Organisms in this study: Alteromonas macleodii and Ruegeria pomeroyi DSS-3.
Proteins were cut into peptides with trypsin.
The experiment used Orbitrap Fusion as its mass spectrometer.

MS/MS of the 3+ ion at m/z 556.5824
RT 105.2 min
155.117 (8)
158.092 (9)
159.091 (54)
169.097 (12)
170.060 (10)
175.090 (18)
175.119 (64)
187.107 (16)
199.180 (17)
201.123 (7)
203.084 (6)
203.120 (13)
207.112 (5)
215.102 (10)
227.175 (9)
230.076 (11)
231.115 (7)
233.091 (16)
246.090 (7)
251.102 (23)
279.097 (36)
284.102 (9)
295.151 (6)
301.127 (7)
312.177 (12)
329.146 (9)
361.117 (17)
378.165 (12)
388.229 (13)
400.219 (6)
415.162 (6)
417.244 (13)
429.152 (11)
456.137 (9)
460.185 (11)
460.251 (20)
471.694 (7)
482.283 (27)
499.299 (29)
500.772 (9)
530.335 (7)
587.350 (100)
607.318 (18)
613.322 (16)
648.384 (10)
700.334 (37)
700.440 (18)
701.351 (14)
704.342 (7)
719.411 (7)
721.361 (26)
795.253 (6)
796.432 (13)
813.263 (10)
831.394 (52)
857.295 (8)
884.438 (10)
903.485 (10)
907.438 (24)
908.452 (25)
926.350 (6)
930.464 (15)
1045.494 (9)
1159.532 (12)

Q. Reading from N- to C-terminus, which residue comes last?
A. Arginine, symbol R.

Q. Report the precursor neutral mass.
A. Neutral mass: 1666.725 Da; formula: (m/z − 1.00728) × 3.

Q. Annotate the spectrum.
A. y1 175.119, y7 831.394, b2 279.097, y4 482.283, a2 251.102, int(MND) 361.117, y5 613.322, y8 930.464, b3 378.165, y10 1159.532, y2 312.177, int(DVMN) 460.185, y9 1045.494, y1-NH3 158.092, int(NDV) 329.146, y2-NH3 295.151

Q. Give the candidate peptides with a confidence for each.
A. YDVMNDVMSMGIHR
Confidence: 99%

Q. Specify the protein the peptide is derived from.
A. Ubiquinone/menaquinone biosynthesis C-methyltransferase UbiE (ubiE, Q5LWU0, Ruegeria pomeroyi), residues 43 to 56.

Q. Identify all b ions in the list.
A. b2 and b3.

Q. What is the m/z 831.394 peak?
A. Ion y7 is the peak at m/z 831.394: the last 7 residues (MSMGIHR), charge 1+.